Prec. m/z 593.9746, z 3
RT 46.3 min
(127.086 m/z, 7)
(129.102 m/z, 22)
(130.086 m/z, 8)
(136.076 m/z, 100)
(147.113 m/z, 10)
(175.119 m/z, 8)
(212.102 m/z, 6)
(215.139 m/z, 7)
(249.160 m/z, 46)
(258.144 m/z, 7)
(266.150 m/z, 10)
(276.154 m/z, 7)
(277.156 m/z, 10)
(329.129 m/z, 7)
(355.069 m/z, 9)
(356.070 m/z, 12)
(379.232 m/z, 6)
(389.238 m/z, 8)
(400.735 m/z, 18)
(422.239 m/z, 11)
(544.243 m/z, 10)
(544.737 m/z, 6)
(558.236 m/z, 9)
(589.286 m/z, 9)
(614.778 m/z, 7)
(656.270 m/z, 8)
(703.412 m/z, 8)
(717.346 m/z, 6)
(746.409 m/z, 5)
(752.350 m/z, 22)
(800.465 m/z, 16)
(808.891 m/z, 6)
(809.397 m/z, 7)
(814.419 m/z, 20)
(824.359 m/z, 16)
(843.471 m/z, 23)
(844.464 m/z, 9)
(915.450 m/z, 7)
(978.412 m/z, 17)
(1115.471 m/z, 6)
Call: VSC(cam)PDPPAIPNGK(carb)VSAK
Probability correct: 40%
Marked peaks: y(1) 147.113 | y(7) 746.409 | y(8) 843.471 | y(8)++ 422.239 | b(6) 656.270 | b(8) 824.359 | y(1)-H2O 129.102 | y(1)-NH3 130.086 | b(3)-H2O 329.129 | b(16)-NH3++ 808.891 | b(16)-NH3++ M+1 809.397

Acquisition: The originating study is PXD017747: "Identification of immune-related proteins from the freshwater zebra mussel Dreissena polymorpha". The sample was sourced from Dreissena polymorpha. The peptides come from proteins digested with trypsin. Data acquired on Q Exactive HF.